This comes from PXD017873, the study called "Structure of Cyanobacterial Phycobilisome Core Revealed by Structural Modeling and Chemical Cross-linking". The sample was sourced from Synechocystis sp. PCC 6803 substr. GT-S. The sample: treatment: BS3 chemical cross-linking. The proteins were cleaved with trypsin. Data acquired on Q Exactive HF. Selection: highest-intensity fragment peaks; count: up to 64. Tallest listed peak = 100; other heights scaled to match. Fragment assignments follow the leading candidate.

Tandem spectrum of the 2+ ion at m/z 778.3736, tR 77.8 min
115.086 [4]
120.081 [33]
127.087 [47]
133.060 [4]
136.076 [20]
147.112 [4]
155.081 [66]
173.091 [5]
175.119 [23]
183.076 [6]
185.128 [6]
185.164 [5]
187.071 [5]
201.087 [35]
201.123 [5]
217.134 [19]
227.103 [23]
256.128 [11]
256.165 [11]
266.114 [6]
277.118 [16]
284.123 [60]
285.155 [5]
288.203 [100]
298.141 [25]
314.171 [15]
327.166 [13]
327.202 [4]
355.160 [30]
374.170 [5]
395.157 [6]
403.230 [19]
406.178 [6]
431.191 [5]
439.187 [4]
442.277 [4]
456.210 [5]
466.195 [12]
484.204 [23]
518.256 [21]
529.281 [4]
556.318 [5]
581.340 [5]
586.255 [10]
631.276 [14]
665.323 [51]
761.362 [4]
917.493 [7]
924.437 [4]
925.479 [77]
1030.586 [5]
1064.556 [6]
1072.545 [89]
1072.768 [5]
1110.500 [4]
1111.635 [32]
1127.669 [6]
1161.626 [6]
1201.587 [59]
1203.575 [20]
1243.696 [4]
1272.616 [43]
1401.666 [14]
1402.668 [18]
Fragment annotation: 120.081: imm F | 127.087: a2 | 155.081: b2 | 173.091: internal EA-CO | 175.119: y1 | 183.076: internal EA-H2O | 201.087: internal EA | 227.103: internal PE | 256.128: a3 | 266.114: b3-H2O | 277.118: internal EF | 284.123: b3 | 288.203: y2 | 298.141: internal PEA | 327.166: a4 | 355.160: b4 | 403.230: y3 | 456.210: a5 | 466.195: b5-H2O | 484.204: b5 | 518.256: y4 | 631.276: b6 | 665.323: y5 | 925.479: y7 | 1072.545: y8 | 1201.587: y9 | 1272.616: y10 | 1401.666: y11 | 1402.668: y11 M+1
Call: GPEAEFFLFDDIR
Confidence: very high
Also possible: none in contention
PTMs: none
Explained intensity: 78%
Protein: Glutamine synthetase (glnA, P77961)
Species: Synechocystis sp.
Measured neutral mass: 1554.733 Da
Cleavage: one end was not made by the enzyme